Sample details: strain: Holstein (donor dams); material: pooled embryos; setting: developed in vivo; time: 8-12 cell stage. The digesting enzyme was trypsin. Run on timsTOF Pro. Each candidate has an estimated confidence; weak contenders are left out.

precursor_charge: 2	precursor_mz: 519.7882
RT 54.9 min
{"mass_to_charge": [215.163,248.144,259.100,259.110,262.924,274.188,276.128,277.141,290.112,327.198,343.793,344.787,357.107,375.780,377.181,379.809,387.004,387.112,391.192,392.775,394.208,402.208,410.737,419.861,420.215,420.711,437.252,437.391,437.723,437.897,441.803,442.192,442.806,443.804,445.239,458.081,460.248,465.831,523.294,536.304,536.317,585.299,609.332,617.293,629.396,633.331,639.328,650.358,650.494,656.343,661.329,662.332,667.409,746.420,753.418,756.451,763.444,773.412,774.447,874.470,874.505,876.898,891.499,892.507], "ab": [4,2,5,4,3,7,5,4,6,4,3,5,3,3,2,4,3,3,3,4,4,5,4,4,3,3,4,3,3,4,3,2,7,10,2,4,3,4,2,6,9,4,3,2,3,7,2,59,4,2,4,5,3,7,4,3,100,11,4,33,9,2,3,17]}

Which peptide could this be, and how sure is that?
FQINVYVR
Conf.: 99%
Lower-ranked matches: none in contention

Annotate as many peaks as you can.
y(6) (763.444), y(5) (650.358), y(7)-NH3 (874.470), y(4) (536.317), y(6)-NH3 (746.420), y(5)-NH3 (633.331), y(2) (274.188), y(3) (437.252), b(2)-NH3 (259.110), b(5)-NH3 (585.299), y(7) (891.499), int NVY (377.181)

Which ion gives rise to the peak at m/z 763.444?
The ion y(6) accounts for m/z 763.444: the last 6 residues (INVYVR), charge 1+.